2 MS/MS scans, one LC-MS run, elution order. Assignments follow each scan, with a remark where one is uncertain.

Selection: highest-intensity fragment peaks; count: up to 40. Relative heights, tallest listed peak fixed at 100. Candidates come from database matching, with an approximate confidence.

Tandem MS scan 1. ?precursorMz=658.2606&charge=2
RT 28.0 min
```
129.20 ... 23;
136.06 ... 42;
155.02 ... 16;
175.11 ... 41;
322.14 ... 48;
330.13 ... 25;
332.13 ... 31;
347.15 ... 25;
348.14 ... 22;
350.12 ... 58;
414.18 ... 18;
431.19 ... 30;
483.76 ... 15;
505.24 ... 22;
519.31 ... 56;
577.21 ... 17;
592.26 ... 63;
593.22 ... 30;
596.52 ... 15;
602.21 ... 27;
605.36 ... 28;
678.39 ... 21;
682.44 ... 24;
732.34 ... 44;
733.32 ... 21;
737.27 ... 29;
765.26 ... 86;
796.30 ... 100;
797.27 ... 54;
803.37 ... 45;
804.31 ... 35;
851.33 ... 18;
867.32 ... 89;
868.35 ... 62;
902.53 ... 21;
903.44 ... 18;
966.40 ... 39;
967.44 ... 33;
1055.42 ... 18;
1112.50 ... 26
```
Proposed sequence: unknown

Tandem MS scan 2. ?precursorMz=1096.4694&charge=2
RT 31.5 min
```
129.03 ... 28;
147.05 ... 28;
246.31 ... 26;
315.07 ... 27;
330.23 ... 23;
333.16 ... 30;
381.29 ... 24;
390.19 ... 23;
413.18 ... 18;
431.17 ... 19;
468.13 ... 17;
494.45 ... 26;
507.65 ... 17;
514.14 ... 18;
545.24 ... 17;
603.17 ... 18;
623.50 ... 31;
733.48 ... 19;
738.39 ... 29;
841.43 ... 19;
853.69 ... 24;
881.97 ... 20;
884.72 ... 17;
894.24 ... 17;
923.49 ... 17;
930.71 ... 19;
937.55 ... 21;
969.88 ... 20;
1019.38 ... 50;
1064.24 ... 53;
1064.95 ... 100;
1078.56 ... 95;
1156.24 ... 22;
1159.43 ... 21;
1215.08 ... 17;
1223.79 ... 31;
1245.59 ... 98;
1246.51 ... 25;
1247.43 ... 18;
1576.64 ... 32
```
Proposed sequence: TSSLNLSEDPEGGGDNNDSQR
Confidence: good
Molecular formula: C84H134N28O41
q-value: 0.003
Ion assignments:
1245.59 → y(12)
1019.38 → y(10)
1576.64 → y(15)
623.50 → y(12)^2
1246.51 → y(12) 13C
390.19 → y(3)
733.48 → y(6)

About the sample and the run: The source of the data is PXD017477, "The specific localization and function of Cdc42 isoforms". The sample is from Homo sapiens. The sample: strain: HEK; material: cell lysate; extract: GFP-Trap immunoprecipitation, on-bead trypsin/LysC digest; time: 2 days after transfection. Digestion enzyme: trypsin. Precursors were fragmented using HCD; instrument: Orbitrap Fusion. Expect fragment mass errors of up to 0.5 m/z.